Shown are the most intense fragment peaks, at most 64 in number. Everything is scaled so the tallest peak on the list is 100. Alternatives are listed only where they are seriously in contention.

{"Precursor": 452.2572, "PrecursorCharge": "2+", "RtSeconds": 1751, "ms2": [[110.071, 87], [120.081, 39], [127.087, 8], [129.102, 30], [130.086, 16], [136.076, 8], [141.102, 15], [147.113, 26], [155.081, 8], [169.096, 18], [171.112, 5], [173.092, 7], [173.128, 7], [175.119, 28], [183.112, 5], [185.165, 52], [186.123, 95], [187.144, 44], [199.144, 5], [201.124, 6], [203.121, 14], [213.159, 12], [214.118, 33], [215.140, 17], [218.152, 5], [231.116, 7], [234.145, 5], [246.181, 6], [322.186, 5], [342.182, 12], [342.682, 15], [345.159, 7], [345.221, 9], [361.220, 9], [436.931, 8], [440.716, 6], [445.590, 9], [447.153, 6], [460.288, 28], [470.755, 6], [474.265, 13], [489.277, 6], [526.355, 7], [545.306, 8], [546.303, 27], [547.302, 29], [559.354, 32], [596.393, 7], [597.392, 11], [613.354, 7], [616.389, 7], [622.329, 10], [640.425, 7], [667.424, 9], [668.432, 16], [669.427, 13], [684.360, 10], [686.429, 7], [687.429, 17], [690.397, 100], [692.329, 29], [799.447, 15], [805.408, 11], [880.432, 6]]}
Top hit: NVMVVVSR
Confidence in the match: very strong
Runners-up: none close
Formula: C38H70N12O11S
Calculated monoisotopic mass: 902.5008 Da
Matched intensity: 29%
Bond coverage: 5 of 7
Neutral mass: 902.500 Da
Assignments:
175.119  y1
361.220  y3
460.288  y4
559.354  y5
690.397  y6
214.118  b2
345.159  b3
186.123  a2

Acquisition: The study covers Homo sapiens and Mus musculus. Sample details: strain: C57BL/6; material: cerebellum; genotype: Sacs knockout; extract: whole tissue lysate (8 M urea); method: Orbitrap Exploris 480. enzyme=trypsin. Peptides were fragmented with HCD.